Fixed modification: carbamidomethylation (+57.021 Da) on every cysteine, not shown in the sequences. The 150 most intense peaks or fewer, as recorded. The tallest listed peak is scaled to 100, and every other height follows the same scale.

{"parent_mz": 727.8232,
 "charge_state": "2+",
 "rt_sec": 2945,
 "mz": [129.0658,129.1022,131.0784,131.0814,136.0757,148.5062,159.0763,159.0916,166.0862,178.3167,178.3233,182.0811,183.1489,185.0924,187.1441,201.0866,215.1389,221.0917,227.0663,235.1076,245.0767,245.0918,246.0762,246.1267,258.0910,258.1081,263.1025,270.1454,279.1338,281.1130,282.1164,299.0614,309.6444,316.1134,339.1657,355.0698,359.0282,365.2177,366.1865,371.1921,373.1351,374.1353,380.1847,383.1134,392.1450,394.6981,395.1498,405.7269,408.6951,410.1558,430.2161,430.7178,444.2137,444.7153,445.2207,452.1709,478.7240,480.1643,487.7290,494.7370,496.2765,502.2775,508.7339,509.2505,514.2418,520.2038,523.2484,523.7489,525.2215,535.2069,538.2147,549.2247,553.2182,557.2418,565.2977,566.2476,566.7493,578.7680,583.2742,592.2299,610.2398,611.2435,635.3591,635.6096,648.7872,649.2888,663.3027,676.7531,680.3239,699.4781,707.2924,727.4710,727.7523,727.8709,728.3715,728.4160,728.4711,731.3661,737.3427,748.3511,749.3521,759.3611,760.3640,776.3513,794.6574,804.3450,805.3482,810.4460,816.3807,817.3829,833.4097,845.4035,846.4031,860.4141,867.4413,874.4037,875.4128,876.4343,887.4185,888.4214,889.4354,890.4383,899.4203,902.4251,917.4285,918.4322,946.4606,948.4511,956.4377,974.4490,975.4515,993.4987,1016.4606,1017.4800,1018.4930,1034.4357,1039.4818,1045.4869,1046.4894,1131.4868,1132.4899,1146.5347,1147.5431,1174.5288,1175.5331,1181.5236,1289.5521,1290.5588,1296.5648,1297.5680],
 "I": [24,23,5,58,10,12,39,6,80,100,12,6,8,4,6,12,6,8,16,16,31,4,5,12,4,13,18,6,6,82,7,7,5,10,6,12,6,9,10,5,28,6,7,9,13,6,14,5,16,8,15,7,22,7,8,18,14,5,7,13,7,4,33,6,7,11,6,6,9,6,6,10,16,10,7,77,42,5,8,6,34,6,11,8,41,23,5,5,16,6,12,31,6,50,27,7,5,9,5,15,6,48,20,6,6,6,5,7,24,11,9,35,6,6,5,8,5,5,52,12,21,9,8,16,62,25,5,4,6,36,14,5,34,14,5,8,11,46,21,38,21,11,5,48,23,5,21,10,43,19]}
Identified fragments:
| m/z | ion |
|---|---|
| 166.09 | y1 +F |
| 281.11 | y2 +N(deam) |
| 410.16 | y3 +E |
| 538.21 | y5 +GA |
| 748.35 | y7 +PL |
| 845.40 | y8 +P |
| 902.43 | y9 +G |
| 1039.48 | y10 +H |
| 1296.56 | y12 +PC |
| 648.79 | y12++ |
| 159.08 | b2 +SA |
| 553.22 | b5 +PCH |
| 610.24 | b6 +G |
| 707.29 | b7 +P |
| 804.35 | b8 +P |
| 917.43 | b9 +L |
| 974.45 | b10 +G |
| 487.73 | b10++ |
| 1045.49 | b11 +A |
| 523.25 | b11++ |
| 1174.53 | b12 +E |
| 1289.55 | b13 +N(deam) |
| 263.10 | y2-H2O |
| 392.15 | y3-H2O |
| 520.20 | y5-H2O |
| 535.21 | b5-H2O |
| 592.23 | b6-H2O |
| 899.42 | b9-H2O |
| 956.44 | b10-H2O |
| 478.72 | b10-H2O++ |
| 514.24 | b11-H2O++ |
| 578.77 | b12-H2O++ |
| 131.08 | a2 |
| 525.22 | a5 |
| 776.35 | a8 |
| 889.44 | a9 |
| 946.46 | a10 |
| 1146.53 | a12 |
| 129.07 | internal GA |
| 201.09 | internal AE |
| 227.07 | internal EN(deam)-H2O |
| 245.08 | internal EN(deam) |
| 258.09 | internal PC |
| 258.11 | internal GAE |
| 316.11 | internal AEN(deam) |
| 365.22 | internal GPPL |
| 371.19 | internal LGAE |
| 373.14 | internal GAEN(deam) |
| 395.15 | internal PCH |
| 452.17 | internal PCHG |
| 549.22 | internal PCHGP |
| 565.30 | internal PPLGAE |
| 583.27 | internal PLGAEN(deam) |
| 282.12 | y2 isotope |
| 374.14 | internal GAEN(deam) isotope |
| 523.75 | b11++ isotope |
| 611.24 | b6 isotope |
| 649.29 | y12++ isotope |
| 749.35 | y7 isotope |
| 805.35 | b8 isotope |
| 846.40 | y8 isotope |
| 890.44 | a9 isotope |
| 918.43 | b9 isotope |
| 975.45 | b10 isotope |
| 1046.49 | b11 isotope |
| 1147.54 | a12 isotope |
| 1175.53 | b12 isotope |
| 1290.56 | b13 isotope |
| 1297.57 | y12 isotope |
Matches:
1. SAPCHGPPLGAEN(deam)F | very strong, 99%
Mods: deamidation on N13
Error: +1.5 ppm
Bond coverage: 11 of 13
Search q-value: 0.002
Protein: IgGFc-binding protein (FCGBP, Q9Y6R7)
Taxon: Homo sapiens
Measured neutral mass: 1453.632 Da

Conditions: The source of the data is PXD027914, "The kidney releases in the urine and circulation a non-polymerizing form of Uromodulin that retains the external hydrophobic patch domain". Taxon: Homo sapiens. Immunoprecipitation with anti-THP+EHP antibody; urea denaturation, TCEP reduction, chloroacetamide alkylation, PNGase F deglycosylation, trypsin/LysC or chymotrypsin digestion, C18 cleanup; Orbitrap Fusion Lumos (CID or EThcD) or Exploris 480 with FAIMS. The sample: method: Orbitrap Fusion Lumos, chymotrypsin digest, EThcD. Protease: chymotrypsin. MS2 fragmentation method: HCD.